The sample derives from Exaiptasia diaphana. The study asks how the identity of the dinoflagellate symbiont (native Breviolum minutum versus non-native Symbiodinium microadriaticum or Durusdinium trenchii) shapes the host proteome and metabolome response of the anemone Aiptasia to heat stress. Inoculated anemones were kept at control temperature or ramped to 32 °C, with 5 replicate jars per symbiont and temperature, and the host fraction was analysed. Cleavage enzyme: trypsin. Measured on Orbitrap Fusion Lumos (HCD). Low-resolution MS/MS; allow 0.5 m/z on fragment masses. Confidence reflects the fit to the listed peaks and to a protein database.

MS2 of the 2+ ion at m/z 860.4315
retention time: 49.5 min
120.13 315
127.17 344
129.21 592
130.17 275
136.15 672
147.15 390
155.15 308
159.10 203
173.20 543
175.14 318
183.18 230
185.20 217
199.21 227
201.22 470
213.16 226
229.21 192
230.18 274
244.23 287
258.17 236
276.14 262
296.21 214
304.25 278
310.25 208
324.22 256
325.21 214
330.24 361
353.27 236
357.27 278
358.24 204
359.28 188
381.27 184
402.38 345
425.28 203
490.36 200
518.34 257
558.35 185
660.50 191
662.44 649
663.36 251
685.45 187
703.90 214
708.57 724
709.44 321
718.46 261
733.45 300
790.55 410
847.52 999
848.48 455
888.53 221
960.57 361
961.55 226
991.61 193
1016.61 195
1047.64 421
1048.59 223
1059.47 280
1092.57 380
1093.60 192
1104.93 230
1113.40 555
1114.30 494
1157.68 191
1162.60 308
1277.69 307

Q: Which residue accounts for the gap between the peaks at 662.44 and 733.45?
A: The observed gap, 71.01, agrees with the residue mass of alanine (A), 71.04.

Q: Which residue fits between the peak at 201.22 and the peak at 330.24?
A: The gap comes to 129.02. The residue that fits is glutamate (E), residue mass 129.04.

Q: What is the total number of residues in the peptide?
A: The peptide has 16 residues.

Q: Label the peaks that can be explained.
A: 175.14 = y(1); 662.44 = y(5); 733.45 = y(6); 790.55 = y(7); 847.52 = y(8); 960.57 = y(9); 1047.64 = y(10); 1162.60 = y(11); 1277.69 = y(12); 201.22 = b(2); 330.24 = b(3); 558.35 = b(5); 183.18 = b(2)-H2O; 425.28 = b(4)-H2O; 173.20 = a(2); 136.15 = imm(Y); 663.36 = y(5) isotope; 848.48 = y(8) isotope; 961.55 = y(9) isotope; 1048.59 = y(10) isotope

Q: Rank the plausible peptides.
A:
#1 TVELDDSLGGAPVQYR	firm, 99%

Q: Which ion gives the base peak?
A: Peak at m/z 847.52, assigned y(8): the last 8 residues (GGAPVQYR), charge 1+.

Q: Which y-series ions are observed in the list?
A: y1, y5, y6, y7, y8, y9, y10, y11 and y12.

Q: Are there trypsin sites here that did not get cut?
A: No.